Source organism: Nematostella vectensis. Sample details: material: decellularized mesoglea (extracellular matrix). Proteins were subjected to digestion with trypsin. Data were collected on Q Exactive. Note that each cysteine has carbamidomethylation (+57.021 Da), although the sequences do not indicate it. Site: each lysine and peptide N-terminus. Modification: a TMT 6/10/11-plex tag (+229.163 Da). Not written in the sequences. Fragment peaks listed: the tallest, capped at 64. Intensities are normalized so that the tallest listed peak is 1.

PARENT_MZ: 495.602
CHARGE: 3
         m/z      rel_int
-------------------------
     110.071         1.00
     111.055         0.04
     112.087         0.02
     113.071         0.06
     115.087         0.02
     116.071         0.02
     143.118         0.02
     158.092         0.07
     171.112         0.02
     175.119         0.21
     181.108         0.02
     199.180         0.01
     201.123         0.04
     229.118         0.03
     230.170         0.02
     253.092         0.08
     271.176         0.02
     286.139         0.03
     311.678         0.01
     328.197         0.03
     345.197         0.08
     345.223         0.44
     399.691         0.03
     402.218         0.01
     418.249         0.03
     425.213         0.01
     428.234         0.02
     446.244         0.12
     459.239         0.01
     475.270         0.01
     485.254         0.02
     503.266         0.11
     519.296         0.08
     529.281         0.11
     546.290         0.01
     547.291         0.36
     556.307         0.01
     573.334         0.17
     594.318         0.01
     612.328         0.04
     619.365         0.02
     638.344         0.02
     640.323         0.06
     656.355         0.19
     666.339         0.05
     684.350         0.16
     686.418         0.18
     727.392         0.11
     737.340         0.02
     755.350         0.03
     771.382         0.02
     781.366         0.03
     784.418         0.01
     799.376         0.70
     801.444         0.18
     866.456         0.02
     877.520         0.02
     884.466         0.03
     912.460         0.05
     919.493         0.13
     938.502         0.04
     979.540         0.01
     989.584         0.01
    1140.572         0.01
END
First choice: DTTHDLLDGLR
Est. probability: 99%
Also possible: none
Elemental formula: C60[13C]4H106N17[15N]O22
Theoretical neutral mass: 1483.7834 Da
Explained intensity: 84%
Backbone bonds with an ion: 8 of 10
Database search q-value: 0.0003
Measured neutral mass: 1483.784 Da
Matched peaks: imm(H) (110.071), imm(R-NH3) (112.087), internal GL-CO (143.118), y1-NH3+ (158.092), internal GL (171.112), y1+ (175.119), internal DL-CO (201.123), internal DL (229.118), cleaved tag (230.170), internal HD (253.092), y2-NH3+ (271.176), internal LDG (286.139), y3-NH3+ (328.197), b1+ (345.197), y3+ (345.223), a2+ (418.249), b2-H2O+ (428.234), b2+ (446.244), a3+ (519.296), b3-H2O+ (529.281), b3+ (547.291), y5-NH3+ (556.307), y5+ (573.334), a4+ (656.355), b4-H2O+ (666.339), b4+ (684.350), y6+ (686.418), a5+ (771.382), b5-H2O+ (781.366), y7-NH3+ (784.418), b5+ (799.376), y7+ (801.444), a6+ (884.466), b6+ (912.460), y8+ (938.502), b8+ (1140.572)